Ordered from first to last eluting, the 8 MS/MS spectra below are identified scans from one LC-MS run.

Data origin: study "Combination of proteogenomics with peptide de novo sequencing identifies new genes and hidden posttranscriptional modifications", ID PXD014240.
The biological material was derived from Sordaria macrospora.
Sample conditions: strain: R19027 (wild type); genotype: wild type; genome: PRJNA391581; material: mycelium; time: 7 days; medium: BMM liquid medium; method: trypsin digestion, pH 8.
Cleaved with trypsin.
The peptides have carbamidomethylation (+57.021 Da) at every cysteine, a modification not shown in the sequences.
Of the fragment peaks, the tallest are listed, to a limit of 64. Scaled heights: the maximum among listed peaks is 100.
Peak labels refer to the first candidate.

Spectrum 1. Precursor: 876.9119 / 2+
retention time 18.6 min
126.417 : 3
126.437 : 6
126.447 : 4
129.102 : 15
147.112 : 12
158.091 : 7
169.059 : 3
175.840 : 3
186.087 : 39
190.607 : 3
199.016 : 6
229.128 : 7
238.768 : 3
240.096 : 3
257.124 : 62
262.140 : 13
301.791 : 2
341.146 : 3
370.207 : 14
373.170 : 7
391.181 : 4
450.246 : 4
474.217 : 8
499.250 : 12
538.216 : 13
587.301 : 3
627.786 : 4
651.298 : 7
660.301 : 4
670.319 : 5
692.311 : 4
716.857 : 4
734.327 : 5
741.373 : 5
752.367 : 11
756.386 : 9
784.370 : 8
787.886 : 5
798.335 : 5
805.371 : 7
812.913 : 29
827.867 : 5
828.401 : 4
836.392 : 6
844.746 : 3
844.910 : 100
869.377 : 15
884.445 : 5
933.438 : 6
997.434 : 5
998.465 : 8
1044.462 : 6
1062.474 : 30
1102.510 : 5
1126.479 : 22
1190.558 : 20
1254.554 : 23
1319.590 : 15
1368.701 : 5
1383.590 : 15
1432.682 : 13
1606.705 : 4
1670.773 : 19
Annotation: [(844.910, "p-CH4SO 2+"), (257.124, "b3"), (186.087, "b2"), (1062.474, "y9-CH4SO"), (1254.554, "y10"), (1126.479, "y9"), (129.102, "y1-H2O"), (869.377, "y7"), (370.207, "b4"), (538.216, "y4"), (262.140, "y2"), (499.250, "b5"), (147.112, "y1"), (752.367, "y13-CH4SO 2+"), (756.386, "b7"), (784.370, "y13 2+"), (474.217, "y4-CH4SO"), (651.298, "y5"), (229.128, "a3"), (805.371, "y7-CH4SO"), (373.170, "y3-H2O"), (158.091, "a2"), (933.438, "y8-CH4SO"), (884.445, "b8"), (798.335, "y6"), (997.434, "y8"), (1102.510, "b10"), (692.311, "y11 2+"), (1606.705, "b14"), (391.181, "y3"), (627.786, "y10 2+"), (240.096, "b3-NH3"), (587.301, "y5-CH4SO"), (169.059, "b2-NH3")]
Sequences that fit:
1. NAALEKEQAM[Oxidation]IM[Oxidation]EDK, almost certain

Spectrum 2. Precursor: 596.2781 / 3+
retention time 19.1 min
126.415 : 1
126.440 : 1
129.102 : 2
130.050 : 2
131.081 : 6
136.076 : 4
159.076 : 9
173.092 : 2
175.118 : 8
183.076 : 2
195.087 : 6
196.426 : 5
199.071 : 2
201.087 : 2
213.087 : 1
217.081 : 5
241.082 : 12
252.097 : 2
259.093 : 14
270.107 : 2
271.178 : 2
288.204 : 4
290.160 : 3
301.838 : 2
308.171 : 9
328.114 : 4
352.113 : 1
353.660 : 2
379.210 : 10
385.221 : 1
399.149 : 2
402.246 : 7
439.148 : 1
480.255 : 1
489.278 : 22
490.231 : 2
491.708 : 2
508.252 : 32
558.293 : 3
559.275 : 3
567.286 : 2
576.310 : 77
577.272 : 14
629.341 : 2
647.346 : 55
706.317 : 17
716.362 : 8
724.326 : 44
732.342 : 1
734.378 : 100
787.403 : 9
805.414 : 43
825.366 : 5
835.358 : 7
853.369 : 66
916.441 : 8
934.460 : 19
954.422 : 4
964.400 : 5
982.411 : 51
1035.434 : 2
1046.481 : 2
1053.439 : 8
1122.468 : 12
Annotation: [(734.378, "y7"), (576.310, "y5"), (853.369, "b8"), (647.346, "y6"), (982.411, "b9"), (724.326, "b7"), (805.414, "y8"), (508.252, "b5"), (489.278, "y4"), (934.460, "y9"), (706.317, "b7-H2O"), (577.272, "b6-H2O"), (259.093, "EE internal"), (1122.468, "b11-H2O"), (241.082, "EE-H2O internal"), (379.210, "b4"), (159.076, "AS internal"), (787.403, "y8-H2O"), (308.171, "b3"), (175.118, "y1"), (716.362, "y7-H2O"), (1053.439, "b10"), (916.441, "y9-H2O"), (402.246, "y3"), (835.358, "b8-H2O"), (131.081, "AS-CO internal"), (195.087, "b2"), (964.400, "b9-H2O"), (217.081, "ES internal"), (954.422, "a9"), (288.204, "y2"), (290.160, "b3-H2O"), (558.293, "y5-H2O"), (1035.434, "b10-H2O"), (173.092, "AE-CO internal"), (199.071, "ES-H2O internal"), (201.087, "AE internal"), (183.076, "AE-H2O internal"), (353.660, "b7-H2O 2+"), (491.708, "b9 2+"), (1046.481, "y10-NH3"), (271.178, "y2-NH3"), (629.341, "y6-H2O"), (385.221, "y3-NH3"), (480.255, "a5")]
Sequences that fit:
1. HGIAESEEEASASSNLR, almost certain

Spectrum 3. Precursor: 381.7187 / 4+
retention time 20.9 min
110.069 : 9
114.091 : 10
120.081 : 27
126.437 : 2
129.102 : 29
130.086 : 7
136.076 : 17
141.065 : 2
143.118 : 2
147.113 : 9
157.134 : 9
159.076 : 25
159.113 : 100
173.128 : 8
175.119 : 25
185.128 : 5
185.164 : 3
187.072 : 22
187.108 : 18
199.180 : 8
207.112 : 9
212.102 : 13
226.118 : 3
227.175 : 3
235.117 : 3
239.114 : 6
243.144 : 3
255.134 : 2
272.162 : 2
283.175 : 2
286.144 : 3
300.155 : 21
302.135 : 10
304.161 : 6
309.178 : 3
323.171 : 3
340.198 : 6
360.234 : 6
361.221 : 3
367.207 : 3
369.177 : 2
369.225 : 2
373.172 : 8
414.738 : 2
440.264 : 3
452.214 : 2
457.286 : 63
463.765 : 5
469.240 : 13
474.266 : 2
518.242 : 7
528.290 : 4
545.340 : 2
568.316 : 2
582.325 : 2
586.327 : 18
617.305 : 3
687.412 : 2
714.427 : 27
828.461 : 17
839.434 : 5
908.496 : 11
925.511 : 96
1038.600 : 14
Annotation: [(159.113, "a2"), (925.511, "y8"), (457.286, "y4"), (714.427, "y6"), (159.076, "DA-CO internal"), (175.119, "y1"), (187.072, "DA internal"), (300.155, "DAL internal"), (586.327, "y5"), (187.108, "b2"), (828.461, "y7"), (1038.600, "y9"), (469.240, "PNKE internal"), (212.102, "PN internal"), (908.496, "y8-NH3"), (302.135, "b3"), (157.134, "AL-CO internal"), (199.180, "LL-CO internal"), (373.172, "b4"), (360.234, "y3"), (340.198, "PNK internal"), (185.128, "AL internal"), (227.175, "LL internal"), (243.144, "NK internal"), (309.178, "y8 3+"), (440.264, "y4-NH3"), (283.175, "PGK internal"), (568.316, "y5-H2O"), (414.738, "y7 2+")]
Sequences that fit:
1. SVDALLPNKEPGKR, almost certain

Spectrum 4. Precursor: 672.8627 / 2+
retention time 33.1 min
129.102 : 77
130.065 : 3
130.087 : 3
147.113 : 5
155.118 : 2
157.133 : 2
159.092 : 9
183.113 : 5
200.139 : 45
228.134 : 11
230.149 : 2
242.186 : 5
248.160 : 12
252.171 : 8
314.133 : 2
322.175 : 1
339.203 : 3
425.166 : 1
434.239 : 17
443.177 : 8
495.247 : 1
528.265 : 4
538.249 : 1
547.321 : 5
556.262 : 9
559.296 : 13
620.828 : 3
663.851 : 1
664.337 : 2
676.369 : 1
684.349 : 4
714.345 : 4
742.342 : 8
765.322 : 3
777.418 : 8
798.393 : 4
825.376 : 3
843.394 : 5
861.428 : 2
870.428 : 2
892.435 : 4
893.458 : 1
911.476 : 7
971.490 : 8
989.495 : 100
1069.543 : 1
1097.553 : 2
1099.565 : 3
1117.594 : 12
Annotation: [(989.495, "y8"), (129.102, "y1-H2O"), (200.139, "a2"), (434.239, "y3"), (559.296, "y9 2+"), (1117.594, "y9"), (248.160, "y2"), (228.134, "b2"), (556.262, "PDTEI internal"), (159.092, "imm W"), (971.490, "y8-H2O"), (443.177, "PDTE internal"), (777.418, "y6"), (742.342, "PDTEIW internal"), (911.476, "b8"), (147.113, "y1"), (547.321, "y4"), (242.186, "LK internal"), (892.435, "y7"), (798.393, "b7"), (130.087, "y1-NH3"), (339.203, "b3-NH3"), (1099.565, "y9-H2O"), (664.337, "p-NH3 2+"), (314.133, "PDT internal"), (230.149, "y2-H2O"), (1097.553, "b9"), (676.369, "y5"), (495.247, "y8 2+"), (663.851, "p-H2O 2+"), (893.458, "b8-H2O")]
Sequences that fit:
1. NLKPDTEIWTK, almost certain

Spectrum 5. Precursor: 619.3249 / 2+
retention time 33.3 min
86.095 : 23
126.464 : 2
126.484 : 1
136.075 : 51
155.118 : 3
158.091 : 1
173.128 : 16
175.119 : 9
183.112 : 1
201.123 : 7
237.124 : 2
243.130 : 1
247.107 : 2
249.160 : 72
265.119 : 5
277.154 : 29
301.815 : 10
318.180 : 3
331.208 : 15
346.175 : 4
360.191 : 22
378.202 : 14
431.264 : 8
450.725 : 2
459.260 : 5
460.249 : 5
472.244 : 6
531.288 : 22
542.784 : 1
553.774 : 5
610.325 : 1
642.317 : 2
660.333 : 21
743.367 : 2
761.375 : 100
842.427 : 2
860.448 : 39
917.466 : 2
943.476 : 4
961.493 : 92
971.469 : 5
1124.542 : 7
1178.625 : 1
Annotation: [(761.375, "y7"), (961.493, "y9"), (249.160, "a2"), (136.075, "imm Y"), (860.448, "y8"), (277.154, "b2"), (86.095, "imm L/I"), (360.191, "b3-H2O"), (531.288, "y5"), (660.333, "y6"), (173.128, "TV-CO internal"), (331.208, "y3"), (378.202, "b3"), (175.119, "y1"), (201.123, "TV internal"), (472.244, "y9-H2O 2+"), (265.119, "YT internal"), (553.774, "y10-H2O 2+"), (460.249, "y4"), (459.260, "b4-H2O"), (943.476, "y9-H2O"), (743.367, "y7-H2O"), (642.317, "y6-H2O"), (247.107, "YT-H2O internal"), (237.124, "YT-CO internal"), (183.112, "TV-H2O internal"), (158.091, "y1-NH3")]
Sequences that fit:
1. LYTVTEAEGVR, almost certain

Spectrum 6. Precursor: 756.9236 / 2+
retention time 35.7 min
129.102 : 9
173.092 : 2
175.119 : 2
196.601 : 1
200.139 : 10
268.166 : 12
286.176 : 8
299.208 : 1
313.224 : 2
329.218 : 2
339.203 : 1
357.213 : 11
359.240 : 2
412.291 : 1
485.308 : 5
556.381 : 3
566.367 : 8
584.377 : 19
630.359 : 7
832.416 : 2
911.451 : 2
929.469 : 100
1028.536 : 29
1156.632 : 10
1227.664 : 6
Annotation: [(929.469, "y9"), (1028.536, "y10"), (584.377, "b6"), (268.166, "b3-H2O"), (357.213, "b4"), (200.139, "AK internal"), (1156.632, "y11"), (566.367, "b6-H2O"), (286.176, "b3"), (630.359, "y6"), (1227.664, "y12"), (485.308, "b5"), (556.381, "a6"), (911.451, "y9-H2O"), (832.416, "y8"), (313.224, "IAK internal"), (359.240, "y3"), (173.092, "b2"), (175.119, "y1"), (329.218, "a4"), (412.291, "IAKV internal"), (299.208, "AKV internal"), (339.203, "b4-H2O")]
Sequences that fit:
1. ATIAKVPSDAAEALR, almost certain

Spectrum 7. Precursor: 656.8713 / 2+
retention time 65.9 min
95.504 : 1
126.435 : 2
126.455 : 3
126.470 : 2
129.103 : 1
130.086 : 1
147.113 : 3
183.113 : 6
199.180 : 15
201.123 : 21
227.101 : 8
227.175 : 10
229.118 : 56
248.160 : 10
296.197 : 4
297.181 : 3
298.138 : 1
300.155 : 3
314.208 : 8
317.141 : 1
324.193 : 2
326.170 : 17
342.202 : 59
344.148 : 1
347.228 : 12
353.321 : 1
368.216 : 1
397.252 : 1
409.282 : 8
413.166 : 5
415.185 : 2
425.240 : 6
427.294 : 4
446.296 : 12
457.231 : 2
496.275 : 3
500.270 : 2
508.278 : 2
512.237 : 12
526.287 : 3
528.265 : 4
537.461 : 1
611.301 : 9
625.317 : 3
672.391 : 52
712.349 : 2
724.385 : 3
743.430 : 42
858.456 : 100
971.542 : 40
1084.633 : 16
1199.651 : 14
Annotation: [(858.456, "y8"), (342.202, "b3"), (229.118, "b2"), (672.391, "y6"), (743.430, "y7"), (971.542, "y9"), (201.123, "a2"), (326.170, "PEV internal"), (1084.633, "y10"), (199.180, "LL-CO internal"), (1199.651, "y11"), (347.228, "y3"), (446.296, "y4"), (248.160, "y2"), (227.175, "LL internal"), (227.101, "PE internal"), (314.208, "a3"), (425.240, "PEVV internal"), (413.166, "DAPE internal"), (300.155, "LDA internal"), (526.287, "PEVVT internal"), (147.113, "y1"), (457.231, "DLLD internal"), (324.193, "b3-H2O"), (129.103, "y1-H2O"), (298.138, "APE internal"), (130.086, "y1-NH3")]
Sequences that fit:
1. IDLLDAPEVVTK, almost certain

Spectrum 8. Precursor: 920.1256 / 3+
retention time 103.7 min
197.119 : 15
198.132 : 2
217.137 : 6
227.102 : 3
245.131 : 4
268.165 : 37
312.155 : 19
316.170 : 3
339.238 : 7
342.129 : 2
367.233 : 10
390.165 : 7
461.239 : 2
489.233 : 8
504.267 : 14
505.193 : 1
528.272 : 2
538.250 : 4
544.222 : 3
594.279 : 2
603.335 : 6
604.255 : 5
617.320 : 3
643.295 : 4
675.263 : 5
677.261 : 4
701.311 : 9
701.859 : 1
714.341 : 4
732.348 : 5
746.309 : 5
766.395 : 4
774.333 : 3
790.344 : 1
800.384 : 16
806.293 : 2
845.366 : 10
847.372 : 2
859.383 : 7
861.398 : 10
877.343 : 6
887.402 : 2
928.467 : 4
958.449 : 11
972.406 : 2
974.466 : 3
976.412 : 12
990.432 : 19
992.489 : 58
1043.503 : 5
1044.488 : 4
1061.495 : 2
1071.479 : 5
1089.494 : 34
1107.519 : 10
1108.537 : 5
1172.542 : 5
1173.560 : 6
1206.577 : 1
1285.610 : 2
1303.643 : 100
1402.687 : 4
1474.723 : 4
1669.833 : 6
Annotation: [(1303.643, "y11"), (992.489, "y8"), (268.165, "AVP internal"), (1089.494, "b10"), (990.432, "b9"), (312.155, "PVD internal"), (504.267, "y4"), (367.233, "AVPV internal"), (1107.519, "y9"), (701.311, "PVDPEY internal"), (489.233, "PEYV internal"), (390.165, "PEY internal"), (217.137, "a2"), (603.335, "y5"), (1071.479, "b10-H2O"), (766.395, "y6"), (245.131, "b2"), (677.261, "b6"), (1402.687, "y12"), (538.250, "PVDPE internal"), (974.466, "y8-H2O"), (544.222, "b5-H2O"), (227.102, "PE internal"), (316.170, "b3"), (1285.610, "b12"), (342.129, "DPE internal"), (1061.495, "a10"), (972.406, "b9-H2O"), (505.193, "DPEY internal"), (790.344, "b7"), (1206.577, "y10"), (701.859, "y12 2+")]
Sequences that fit:
1. IMAMDDLEAVPVAVPVDPEYVKDEL, almost certain